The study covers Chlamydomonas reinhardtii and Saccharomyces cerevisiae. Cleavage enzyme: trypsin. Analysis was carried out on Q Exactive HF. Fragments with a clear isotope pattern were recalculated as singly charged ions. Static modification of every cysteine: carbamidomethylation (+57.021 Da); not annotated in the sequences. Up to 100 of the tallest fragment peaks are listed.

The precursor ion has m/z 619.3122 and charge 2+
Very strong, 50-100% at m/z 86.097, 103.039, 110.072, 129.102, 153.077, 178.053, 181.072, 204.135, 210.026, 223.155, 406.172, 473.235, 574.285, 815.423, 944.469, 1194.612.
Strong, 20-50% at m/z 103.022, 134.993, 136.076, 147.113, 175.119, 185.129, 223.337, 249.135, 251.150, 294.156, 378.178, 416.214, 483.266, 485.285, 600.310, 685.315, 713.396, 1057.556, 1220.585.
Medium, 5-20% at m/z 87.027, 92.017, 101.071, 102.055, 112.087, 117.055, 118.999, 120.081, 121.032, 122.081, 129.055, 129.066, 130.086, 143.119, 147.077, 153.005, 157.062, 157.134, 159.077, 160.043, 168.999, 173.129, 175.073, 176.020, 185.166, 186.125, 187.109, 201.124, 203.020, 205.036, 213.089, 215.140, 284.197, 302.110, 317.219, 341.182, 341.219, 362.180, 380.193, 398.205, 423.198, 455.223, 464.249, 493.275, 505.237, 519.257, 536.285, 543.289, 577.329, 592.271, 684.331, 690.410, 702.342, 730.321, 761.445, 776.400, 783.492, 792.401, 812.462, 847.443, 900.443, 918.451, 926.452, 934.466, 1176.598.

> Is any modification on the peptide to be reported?
Yes, list carbamylation on the N-terminus.

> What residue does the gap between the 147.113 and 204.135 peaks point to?
The gap equals 57.022 and corresponds to glycine (G), which has a residue mass of 57.021.

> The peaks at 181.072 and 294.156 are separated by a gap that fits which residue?
With a residue mass of 113.084, leucine or isoleucine (L/I) matches the gap of 113.084.

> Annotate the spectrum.
y1 +K at 147.11 | y2 +G at 204.14 | y4 +PD at 416.21 | y5 +G at 473.24 | y6 +T at 574.29 | y7 +Q at 702.34 | y8 +L at 815.42 | y9 +E at 944.47 | y10 +I at 1057.56 | b1 +[Carbamyl]-H at 181.07 | b2 +I at 294.16 | b3 +E at 423.20 | b4 +L at 536.29 | y1-H2O at 129.10 | y1-NH3 at 130.09 | y2-H2O at 186.13 | y2-NH3 at 187.11 | y4-H2O at 398.21 | y5-H2O at 455.22 | y7-H2O at 684.33 | y7-NH3 at 685.32 | y9-H2O at 926.45 | a1 at 153.08 | imm(L/I) at 86.10 | imm(Q) at 101.07 | imm(E) at 102.06 | imm(H) at 110.07

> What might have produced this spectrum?
[Carbamyl]-HIELQTGPDGK
Match probability: 90%
Could also be: -